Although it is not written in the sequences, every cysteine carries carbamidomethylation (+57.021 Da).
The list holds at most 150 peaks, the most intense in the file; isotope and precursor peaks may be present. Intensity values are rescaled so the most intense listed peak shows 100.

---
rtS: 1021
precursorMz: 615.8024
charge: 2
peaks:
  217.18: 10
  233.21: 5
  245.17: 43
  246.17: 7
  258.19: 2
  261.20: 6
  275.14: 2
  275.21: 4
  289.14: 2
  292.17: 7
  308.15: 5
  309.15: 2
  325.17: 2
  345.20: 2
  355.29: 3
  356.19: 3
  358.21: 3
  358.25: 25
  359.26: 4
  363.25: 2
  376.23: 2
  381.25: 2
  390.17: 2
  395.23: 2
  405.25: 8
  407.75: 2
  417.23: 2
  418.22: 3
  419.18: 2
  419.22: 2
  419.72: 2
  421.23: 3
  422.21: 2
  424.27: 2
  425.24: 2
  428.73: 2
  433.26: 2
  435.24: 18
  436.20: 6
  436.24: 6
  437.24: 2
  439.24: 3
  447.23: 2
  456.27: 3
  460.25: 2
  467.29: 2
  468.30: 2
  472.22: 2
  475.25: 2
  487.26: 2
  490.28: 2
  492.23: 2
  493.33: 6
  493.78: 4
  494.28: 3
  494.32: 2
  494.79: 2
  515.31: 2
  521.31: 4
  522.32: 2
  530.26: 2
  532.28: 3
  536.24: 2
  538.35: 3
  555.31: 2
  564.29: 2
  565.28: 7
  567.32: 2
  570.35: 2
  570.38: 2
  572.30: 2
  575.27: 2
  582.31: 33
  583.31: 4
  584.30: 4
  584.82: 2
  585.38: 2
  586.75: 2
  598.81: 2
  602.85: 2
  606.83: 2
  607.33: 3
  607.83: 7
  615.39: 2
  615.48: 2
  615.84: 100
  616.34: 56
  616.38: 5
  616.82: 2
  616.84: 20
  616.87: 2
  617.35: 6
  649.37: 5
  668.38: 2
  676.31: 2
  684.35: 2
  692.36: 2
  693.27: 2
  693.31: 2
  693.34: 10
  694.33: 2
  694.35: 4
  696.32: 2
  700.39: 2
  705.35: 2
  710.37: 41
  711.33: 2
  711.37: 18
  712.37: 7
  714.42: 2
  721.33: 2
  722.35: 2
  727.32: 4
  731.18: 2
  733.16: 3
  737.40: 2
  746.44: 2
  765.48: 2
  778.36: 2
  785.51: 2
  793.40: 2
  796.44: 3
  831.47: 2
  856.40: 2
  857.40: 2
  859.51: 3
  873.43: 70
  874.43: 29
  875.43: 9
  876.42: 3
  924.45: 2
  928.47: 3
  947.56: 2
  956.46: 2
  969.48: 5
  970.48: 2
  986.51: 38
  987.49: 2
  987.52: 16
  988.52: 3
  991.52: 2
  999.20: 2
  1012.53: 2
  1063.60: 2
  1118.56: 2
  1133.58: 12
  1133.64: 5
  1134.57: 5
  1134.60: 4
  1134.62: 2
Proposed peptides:
1) PFIYQFCQK (prob. 0.99)
Formula: C59H83N13O14S
Error: -0.1 ppm
Bond coverage: 7 of 8
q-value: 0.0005
Protein: Uncharacterized SVF1-like protein YLR225C (YLR225C, Q05948)
Organism: Saccharomyces cerevisiae
Measured neutral mass: 1229.590 Da
Order not shown by the fragments: Q8-K9
Annotated peaks:
y2	275.21
y3	435.24
y4	582.31
y5	710.37
y6	873.43
y7	986.51
y8	1133.58
b2	245.17
b3	358.25
b4	521.31
b5	649.37
b6	796.44
b7	956.46
y2-17	258.19
y3-18	417.23
y3-17	418.22
y4-17	565.28
y5-17	693.34
y6-17	856.40
y7-17	969.48
a2	217.18
a4	493.33
b3 iso1	359.26
y3 iso1	436.20
y4 iso1	583.31
y5-17 iso1	694.33
y5 iso1	711.33
y6 iso1	874.43
y7-17 iso1	970.48
y7 iso1	987.49

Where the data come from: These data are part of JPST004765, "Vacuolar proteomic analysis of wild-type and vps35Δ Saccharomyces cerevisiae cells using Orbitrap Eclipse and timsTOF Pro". Species sampled: Saccharomyces cerevisiae. Label-free proteomics of vacuoles isolated from wild-type and vps35Δ (retromer-deficient) Saccharomyces cerevisiae BY4741 cells harvested at stationary phase. The aim is to identify retromer cargoes that accumulate on vacuoles when retromer fails and that promote vacuolar membrane curvature linked to lipid droplet degradation. The sample: strain: BY4741; material: isolated vacuoles; genotype: vps35 deletion; time: stationary phase. The enzyme used for digestion was trypsin. Fragment tolerance: 0.5 m/z.